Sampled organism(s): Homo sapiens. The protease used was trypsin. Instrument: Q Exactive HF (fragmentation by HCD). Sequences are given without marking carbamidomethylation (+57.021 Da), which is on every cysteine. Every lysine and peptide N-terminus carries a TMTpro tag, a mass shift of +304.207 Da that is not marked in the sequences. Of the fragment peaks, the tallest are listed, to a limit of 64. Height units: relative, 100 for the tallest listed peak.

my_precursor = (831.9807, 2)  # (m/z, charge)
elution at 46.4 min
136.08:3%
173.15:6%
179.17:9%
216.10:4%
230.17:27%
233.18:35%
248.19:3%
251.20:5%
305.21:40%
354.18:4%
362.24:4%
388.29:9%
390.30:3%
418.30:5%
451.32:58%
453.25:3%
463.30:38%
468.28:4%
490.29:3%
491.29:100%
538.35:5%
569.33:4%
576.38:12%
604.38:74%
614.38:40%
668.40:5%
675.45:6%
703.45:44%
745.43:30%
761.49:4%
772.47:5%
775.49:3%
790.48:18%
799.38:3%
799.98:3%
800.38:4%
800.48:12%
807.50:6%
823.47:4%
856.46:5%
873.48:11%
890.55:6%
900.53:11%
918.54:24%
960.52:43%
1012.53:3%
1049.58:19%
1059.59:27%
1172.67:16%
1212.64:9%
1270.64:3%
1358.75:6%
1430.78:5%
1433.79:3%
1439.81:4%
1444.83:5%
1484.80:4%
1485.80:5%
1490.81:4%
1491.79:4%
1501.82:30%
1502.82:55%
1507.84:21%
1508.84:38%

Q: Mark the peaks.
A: y1 +K (451.32), y2 +Y (614.38), y3 +M (745.43), y4 +Q (873.48), y5 +S (960.52), y6 +V (1059.59), y7 +I (1172.67), b1 +W (491.29), b2 +I (604.38), b3 +V (703.45), b4 +S (790.48), b5 +Q (918.54), b6 +M (1049.58), b7 +Y (1212.64), y4-NH3 (856.46), b4-H2O (772.47), b5-H2O (900.53), a1 (463.30), a2 (576.38), a3 (675.45), a5 (890.55), precursor-NH3^2 (823.47), int(SQ) (216.10), imm Y (136.08), intact tag (305.21)

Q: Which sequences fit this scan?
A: WIVSQMYK (confidence 99%)

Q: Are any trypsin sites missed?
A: Zero missed sites.

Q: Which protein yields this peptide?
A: GTPase-activating protein and VPS9 domain-containing protein 1 (GAPVD1, Q14C86), residues 282 to 289.